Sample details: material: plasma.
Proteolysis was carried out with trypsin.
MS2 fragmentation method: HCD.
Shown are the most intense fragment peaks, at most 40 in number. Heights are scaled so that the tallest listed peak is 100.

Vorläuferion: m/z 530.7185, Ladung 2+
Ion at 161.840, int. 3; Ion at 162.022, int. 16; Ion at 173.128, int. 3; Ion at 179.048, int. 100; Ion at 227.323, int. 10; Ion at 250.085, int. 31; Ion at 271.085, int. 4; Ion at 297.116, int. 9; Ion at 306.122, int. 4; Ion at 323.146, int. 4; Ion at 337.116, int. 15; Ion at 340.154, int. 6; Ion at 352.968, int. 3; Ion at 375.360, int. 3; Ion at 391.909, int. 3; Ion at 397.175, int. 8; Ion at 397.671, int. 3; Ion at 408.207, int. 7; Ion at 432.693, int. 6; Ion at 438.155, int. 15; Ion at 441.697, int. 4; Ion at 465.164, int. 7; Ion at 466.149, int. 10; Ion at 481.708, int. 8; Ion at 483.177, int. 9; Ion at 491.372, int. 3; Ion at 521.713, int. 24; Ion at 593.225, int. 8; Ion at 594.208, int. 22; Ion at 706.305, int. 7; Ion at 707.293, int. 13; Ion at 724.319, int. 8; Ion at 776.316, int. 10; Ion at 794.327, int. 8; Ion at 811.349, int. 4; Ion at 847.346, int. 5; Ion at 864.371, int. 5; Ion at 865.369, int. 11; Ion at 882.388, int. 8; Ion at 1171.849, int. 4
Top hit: QC(cam)GHQISAC(cam)
Probability: 0.95
Monoisotopic mass: 1059.4226 Da
Error: -0.1 ppm
Backbone bonds with an ion: 5 of 8
Measured neutral mass: 1059.422 Da
Specificity: one end was not made by the enzyme
Identified fragments: 179.048 y1+; 250.085 y2+; 521.713 precursor-H2O++; 594.208 b5-NH3+; 337.116 y3+; 707.293 b6-NH3+; 865.369 b8-NH3+; 466.149 b4-NH3+; 297.116 b5-H2O++; 483.177 b4+; 882.388 b8+; 593.225 b5-H2O+; 724.319 b6+; 397.175 b7-H2O++; 794.327 b7-NH3+; 465.164 b4-H2O+; 706.305 b6-H2O+; 432.693 b8-H2O++; 864.371 b8-H2O+; 441.697 b8++; 271.085 b2-H2O+; 323.146 internal GHQ; 811.349 b7+; 306.122 b5++